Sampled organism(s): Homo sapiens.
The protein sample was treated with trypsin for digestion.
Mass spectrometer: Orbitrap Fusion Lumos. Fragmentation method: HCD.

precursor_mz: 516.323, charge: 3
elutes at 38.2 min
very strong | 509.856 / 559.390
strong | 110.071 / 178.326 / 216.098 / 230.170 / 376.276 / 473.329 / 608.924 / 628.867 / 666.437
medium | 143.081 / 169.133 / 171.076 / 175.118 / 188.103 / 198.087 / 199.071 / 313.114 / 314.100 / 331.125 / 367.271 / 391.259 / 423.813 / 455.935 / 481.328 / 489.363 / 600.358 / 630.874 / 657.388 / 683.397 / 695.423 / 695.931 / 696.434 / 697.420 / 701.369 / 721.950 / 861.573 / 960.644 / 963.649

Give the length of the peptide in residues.
Peptide length = 10 residues.

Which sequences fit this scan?
NTDVVATLK[TMT6plex]K[TMT6plex]
ID confidence: very high

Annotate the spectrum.
376.276 y1
367.271 y2++
423.813 y3++
509.856 y5++
559.390 y6++
608.924 y7++
666.437 y8++
216.098 b2
331.125 b3
198.087 b2-H2O
199.071 b2-NH3
313.114 b3-H2O
314.100 b3-NH3
188.103 a2
230.170 intact tag

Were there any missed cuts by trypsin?
Cleavage did not occur after K9; the total is 1.

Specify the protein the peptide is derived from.
Hepatoma-derived growth factor-related protein 2 (HDGFL2, Q7Z4V5), residues 516 to 525.

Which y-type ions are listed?
y1, y2, y3, y5, y6, y7 and y8.

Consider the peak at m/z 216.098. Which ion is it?
m/z 216.098 is assigned as b2, that is, the first 2 residues (NT), charge 1+.